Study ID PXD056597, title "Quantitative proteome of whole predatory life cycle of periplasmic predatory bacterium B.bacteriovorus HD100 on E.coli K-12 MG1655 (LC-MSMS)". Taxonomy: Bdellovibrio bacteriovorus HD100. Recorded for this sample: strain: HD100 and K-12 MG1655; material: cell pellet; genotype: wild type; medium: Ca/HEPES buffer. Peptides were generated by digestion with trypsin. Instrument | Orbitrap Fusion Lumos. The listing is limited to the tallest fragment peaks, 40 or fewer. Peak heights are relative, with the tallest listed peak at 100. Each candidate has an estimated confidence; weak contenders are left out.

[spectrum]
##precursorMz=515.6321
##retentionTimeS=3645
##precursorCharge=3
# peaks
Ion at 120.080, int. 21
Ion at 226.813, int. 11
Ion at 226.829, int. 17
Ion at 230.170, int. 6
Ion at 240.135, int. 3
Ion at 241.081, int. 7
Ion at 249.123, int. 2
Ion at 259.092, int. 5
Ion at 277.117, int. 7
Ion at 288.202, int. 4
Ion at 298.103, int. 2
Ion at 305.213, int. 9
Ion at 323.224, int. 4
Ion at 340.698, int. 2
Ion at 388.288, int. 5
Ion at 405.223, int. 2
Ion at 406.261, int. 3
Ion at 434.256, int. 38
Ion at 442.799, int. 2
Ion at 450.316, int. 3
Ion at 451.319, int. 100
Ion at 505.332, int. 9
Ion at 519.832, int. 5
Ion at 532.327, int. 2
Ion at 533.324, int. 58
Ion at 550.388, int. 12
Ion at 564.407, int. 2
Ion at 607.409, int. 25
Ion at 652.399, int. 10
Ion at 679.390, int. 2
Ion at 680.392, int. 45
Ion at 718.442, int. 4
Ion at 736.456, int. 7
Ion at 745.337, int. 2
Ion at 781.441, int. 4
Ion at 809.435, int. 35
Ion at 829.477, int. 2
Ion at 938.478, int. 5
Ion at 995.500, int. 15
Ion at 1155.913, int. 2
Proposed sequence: (+304.21)-EVFEEGVK(+304.21)
Match confidence: 0.99
Other possibilities: -
Calculated mass: 1543.8743 Da; Precursor error: +0.1 ppm; Intensity explained: 84%; Neutral mass: 1543.874 Da; Residues whose order the peaks leave open: none
Fragment matches:
ion	m/z
y1	451.319
b2	533.324
b3	680.392
b1	434.256
b4	809.435
y3	607.409
F immonium	120.080
b6	995.500
y2	550.388
a3	652.399
a2	505.332
tag ion	305.213
EE-H2O internal	241.081
FE internal	277.117
y4	736.456
b5	938.478
EE internal	259.092
a4	781.441
y4-H2O	718.442
a1	406.261
FE-CO internal	249.123